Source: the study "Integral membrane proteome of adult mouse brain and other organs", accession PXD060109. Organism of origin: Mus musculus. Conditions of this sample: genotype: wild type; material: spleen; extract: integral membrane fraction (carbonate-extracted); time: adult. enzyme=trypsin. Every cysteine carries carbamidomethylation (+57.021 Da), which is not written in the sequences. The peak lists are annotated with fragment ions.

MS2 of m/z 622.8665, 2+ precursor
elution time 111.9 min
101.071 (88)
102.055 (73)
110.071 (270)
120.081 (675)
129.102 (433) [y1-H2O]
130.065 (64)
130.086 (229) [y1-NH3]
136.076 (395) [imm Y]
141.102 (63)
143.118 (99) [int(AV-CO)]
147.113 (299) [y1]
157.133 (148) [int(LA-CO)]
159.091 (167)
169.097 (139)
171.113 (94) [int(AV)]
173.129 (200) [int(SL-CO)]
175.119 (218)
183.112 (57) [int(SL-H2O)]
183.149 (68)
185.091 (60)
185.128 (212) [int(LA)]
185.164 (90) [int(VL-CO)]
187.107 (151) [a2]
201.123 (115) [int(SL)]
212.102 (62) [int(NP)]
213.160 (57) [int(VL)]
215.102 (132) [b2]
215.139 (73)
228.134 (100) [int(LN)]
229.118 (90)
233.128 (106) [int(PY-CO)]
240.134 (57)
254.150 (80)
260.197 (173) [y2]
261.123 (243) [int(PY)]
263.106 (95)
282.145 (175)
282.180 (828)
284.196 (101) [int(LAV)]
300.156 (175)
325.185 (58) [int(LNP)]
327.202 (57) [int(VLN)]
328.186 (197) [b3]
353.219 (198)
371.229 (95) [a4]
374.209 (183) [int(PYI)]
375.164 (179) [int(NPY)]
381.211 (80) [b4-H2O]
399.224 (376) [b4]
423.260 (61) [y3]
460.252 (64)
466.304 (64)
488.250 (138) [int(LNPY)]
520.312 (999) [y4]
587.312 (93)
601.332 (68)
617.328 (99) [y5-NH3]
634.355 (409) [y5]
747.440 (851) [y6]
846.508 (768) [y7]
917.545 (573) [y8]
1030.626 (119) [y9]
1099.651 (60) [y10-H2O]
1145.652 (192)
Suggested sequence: [+27.9949]-VSLAVLNPYIK (prob. 0.65) or VS[+27.9949]LAVLNPYIK (prob. 0.25)
The doubt is over which residue is modified.
Source protein: ATP synthase peripheral stalk subunit OSCP, mitochondrial (Atp5po, Q9DB20) | Location: 74-84 | Observed mass: 1243.718 Da